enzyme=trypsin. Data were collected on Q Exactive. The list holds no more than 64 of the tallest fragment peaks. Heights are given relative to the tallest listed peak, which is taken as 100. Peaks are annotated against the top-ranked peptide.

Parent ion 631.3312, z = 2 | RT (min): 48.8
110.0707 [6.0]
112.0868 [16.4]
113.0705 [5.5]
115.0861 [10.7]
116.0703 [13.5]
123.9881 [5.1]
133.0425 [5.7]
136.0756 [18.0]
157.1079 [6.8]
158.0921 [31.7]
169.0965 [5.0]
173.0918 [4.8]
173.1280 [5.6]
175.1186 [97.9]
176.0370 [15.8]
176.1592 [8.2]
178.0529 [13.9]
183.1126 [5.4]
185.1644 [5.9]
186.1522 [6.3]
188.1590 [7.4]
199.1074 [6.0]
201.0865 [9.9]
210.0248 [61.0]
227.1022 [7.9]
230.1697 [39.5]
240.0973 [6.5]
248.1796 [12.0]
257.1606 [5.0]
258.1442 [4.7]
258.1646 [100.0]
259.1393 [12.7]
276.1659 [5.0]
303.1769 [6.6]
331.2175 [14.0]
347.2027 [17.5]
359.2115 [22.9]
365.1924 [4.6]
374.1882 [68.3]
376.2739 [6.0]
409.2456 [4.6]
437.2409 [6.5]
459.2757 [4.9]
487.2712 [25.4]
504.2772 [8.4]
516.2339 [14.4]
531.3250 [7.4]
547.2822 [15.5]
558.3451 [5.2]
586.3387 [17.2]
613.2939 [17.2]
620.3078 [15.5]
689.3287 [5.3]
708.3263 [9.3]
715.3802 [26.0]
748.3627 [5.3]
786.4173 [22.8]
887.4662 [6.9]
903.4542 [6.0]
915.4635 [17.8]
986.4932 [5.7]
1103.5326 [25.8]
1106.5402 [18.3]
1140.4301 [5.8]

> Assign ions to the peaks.
175.1186 y1
230.1697 cleaved tag
158.0921 y1-NH3
715.3802 b4
487.2712 b2
359.2115 b1
786.4173 b5
915.4635 b6
347.2027 y3
586.3387 b3
112.0868 imm(R-NH3)
547.2822 y5
331.2175 a1
259.1393 y2-NH3
887.4662 a6
157.1079 y1-H2O
903.4542 y8
986.4932 b7
558.3451 a3
276.1659 y2
459.2757 a2

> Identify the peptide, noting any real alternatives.
[+229.1629]-EQVEAEATR (confidence 99%)

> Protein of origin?
Axin-1 (AXIN1, O15169), residues 548 to 556.

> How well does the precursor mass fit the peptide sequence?
m/z calculated: 631.3329. Resulting error: -2.7 ppm.